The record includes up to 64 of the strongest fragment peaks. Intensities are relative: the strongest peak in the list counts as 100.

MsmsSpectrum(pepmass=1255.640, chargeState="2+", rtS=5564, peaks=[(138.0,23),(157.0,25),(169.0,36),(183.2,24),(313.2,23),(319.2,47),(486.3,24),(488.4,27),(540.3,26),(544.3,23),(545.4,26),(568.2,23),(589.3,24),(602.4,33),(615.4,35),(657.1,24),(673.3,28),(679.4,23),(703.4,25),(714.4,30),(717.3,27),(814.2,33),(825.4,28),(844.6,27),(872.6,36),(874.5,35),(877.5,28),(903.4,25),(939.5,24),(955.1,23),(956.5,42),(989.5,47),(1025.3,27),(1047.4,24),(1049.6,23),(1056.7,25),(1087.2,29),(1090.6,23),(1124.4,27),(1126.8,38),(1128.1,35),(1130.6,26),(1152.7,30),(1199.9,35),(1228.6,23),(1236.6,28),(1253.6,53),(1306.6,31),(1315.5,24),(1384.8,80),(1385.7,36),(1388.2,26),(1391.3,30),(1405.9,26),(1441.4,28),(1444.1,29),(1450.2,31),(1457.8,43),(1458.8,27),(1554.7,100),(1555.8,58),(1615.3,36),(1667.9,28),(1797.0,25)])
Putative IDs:
#1 AVSTQNLELGLMTYDGNTGLLATK	99%
Modifications: none; Elemental formula: C108H180N28O38S; Intensity explained: 40%; Backbone bonds with an ion: 12 of 23; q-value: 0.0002; Source protein: Teneurin-2 (Tenm2, Q9WTS5); Taxon: Mus musculus
Peak labels: 319.2: y3 | 545.4: y5 | 602.4: y6 | 703.4: y7 | 874.5: y9 | 989.5: y10 | 1152.7: y11 | 1253.6: y12 | 1384.8: y13 | 1554.7: y15 | 1667.9: y16 | 1797.0: y17 | 714.4: b7 | 956.5: b9 | 1126.8: b11 | 1236.6: y12-NH3 | 825.4: b8-H2O | 939.5: b9-NH3 | 1385.7: y13 13C | 1555.8: y15 13C

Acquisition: Sampled organism(s): Mus musculus. Conditions of this sample: strain: Swiss; material: brain synaptic membrane fraction; time: postnatal day 15. Proteolytic enzyme: trypsin. These are HCD spectra acquired on Orbitrap Fusion. Low-resolution MS/MS; allow 0.5 m/z on fragment masses.